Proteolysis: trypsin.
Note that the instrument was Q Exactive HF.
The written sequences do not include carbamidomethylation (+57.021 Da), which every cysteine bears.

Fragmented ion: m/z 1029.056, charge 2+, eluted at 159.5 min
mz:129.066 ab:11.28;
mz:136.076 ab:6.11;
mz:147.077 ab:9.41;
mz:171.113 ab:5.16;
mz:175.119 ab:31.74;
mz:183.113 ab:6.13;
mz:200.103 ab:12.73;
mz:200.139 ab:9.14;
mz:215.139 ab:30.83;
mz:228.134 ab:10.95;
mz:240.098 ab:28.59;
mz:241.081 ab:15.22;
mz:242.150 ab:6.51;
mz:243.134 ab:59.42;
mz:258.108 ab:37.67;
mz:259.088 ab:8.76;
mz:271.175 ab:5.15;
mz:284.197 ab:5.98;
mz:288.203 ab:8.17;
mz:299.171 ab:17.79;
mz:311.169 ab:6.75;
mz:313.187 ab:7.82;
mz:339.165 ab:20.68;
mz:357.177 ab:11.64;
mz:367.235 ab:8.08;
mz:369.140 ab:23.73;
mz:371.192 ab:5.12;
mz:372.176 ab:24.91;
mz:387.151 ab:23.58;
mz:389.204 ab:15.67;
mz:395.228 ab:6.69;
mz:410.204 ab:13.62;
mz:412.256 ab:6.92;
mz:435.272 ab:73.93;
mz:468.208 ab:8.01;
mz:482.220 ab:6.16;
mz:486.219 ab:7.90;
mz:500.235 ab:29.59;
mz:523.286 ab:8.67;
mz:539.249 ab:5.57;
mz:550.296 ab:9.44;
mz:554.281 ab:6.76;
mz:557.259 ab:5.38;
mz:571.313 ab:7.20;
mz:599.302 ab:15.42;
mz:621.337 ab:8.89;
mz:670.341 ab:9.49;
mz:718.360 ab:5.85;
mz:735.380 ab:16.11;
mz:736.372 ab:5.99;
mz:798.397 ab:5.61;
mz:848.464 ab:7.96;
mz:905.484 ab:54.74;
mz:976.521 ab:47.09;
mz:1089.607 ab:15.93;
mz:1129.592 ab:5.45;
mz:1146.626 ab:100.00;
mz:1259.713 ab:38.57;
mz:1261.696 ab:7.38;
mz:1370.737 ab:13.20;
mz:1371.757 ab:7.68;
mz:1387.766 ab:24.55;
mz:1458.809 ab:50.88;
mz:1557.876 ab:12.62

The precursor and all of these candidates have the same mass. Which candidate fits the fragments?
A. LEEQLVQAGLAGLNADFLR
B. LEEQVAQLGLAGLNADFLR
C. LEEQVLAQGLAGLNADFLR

B fits best. Matched b and y ions stand at 15 for A, 21 for B and 17 for C.

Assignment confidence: 0.99
Peak identities: 175.119 (y1) | 288.203 (y2) | 435.272 (y3) | 550.296 (y4) | 621.337 (y5) | 735.380 (y6) | 848.464 (y7) | 905.484 (y8) | 976.521 (y9) | 1089.607 (y10) | 1146.626 (y11) | 1259.713 (y12) | 1387.766 (y13) | 1458.809 (y14) | 1557.876 (y15) | 243.134 (b2) | 372.176 (b3) | 500.235 (b4) | 599.302 (b5) | 670.341 (b6) | 798.397 (b7) | 271.175 (y2-NH3) | 1129.592 (y11-NH3) | 1370.737 (y13-NH3) | 482.220 (b4-H2O) | 215.139 (a2) | 129.066 (internal AG) | 171.113 (internal VA) | 200.103 (internal AQ) | 200.139 (internal QV-CO) | 228.134 (internal QV) | 240.098 (internal EQ-H2O) | 242.150 (internal QL) | 258.108 (internal EQ) | 284.197 (internal LGL) | 299.171 (internal QVA) | 313.187 (internal AQL) | 339.165 (internal EQV-H2O) | 357.177 (internal EQV) | 369.140 (internal EEQ-H2O) | 387.151 (internal EEQ) | 412.256 (internal VAQL) | 486.219 (internal EEQV)